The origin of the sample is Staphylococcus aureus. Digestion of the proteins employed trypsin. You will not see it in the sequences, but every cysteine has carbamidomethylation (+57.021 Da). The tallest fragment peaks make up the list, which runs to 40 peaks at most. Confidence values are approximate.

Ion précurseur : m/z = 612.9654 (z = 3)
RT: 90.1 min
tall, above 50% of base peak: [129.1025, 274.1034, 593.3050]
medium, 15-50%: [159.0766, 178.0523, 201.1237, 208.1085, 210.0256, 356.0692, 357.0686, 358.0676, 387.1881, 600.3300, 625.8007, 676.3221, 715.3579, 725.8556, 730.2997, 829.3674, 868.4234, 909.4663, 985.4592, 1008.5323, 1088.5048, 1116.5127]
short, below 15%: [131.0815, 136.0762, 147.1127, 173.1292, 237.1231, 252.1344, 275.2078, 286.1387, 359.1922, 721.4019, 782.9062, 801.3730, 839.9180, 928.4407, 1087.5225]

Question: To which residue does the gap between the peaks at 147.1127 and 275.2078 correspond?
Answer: A difference of 128.0951 is observed; it matches lysine (K), residue mass 128.0950.

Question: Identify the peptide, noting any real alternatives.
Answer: TGDLVTYDKEN(deam)GMHKK
Probability: 99%
Close rivals: n/a

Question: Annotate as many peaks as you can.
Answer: y1-H2O = 129.10 | a2 = 131.08 | imm Y = 136.08 | y1 = 147.11 | b2 = 159.08 | b3 = 274.10 | y2 = 275.21 | internal GDL = 286.14 | a4 = 359.19 | b4 = 387.19 | y5 = 600.33 | y10++ = 625.80 | y11++ = 676.32 | y6 = 715.36 | y12++ = 725.86 | y14++ = 839.92 | y15++ = 868.42 | y9 = 1087.52

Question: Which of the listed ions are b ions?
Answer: b2, b3 and b4.

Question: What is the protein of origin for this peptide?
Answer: Alpha-hemolysin (hly, P09616), residues 48 to 63; number of other genes with the same peptide: 8.

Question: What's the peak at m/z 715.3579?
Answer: The peak at m/z 715.3579 is the ion y6, which here means the last 6 residues (NGMHKK), charge 1+.